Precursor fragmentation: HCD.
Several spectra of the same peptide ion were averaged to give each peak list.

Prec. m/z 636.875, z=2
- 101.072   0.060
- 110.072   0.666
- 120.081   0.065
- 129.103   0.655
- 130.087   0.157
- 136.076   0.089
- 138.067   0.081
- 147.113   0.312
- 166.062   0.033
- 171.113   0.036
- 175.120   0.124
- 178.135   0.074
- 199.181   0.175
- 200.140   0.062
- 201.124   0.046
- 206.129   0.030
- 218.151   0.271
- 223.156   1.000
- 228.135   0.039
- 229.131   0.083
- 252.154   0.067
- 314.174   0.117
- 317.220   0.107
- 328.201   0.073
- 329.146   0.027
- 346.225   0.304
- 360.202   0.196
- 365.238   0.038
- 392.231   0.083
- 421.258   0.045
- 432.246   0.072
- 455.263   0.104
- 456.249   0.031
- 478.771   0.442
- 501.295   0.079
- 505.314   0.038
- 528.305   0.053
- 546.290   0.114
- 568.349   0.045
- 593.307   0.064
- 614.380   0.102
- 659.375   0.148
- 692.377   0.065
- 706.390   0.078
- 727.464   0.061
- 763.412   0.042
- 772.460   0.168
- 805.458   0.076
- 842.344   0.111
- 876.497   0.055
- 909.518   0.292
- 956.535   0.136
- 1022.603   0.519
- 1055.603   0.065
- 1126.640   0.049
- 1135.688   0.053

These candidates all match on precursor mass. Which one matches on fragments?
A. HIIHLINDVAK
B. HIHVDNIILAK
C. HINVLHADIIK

(A)
Matched ions (b and y): 21 for A, 8 for B and 5 for C.

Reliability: secure
Peak labels:
147.113 y1+
218.151 y2+
317.220 y3+
432.246 y4+
546.290 y5+
659.375 y6+
772.460 y7+
909.518 y8+
455.263 y8++
1022.603 y9+
1135.688 y10+
568.349 y10++
501.295 b4+
614.380 b5+
727.464 b6+
421.258 b7++
956.535 b8+
478.771 b8++
1055.603 b9+
528.305 b9++
1126.640 b10+
129.103 y1-H2O+
130.087 y1-NH3+
200.140 y2-H2O+
201.124 y2-NH3+
346.225 b3-H2O+
223.156 a2+
171.113 int VA
228.135 int IN
329.146 int NDV
456.249 int LIND
110.072 imm(H)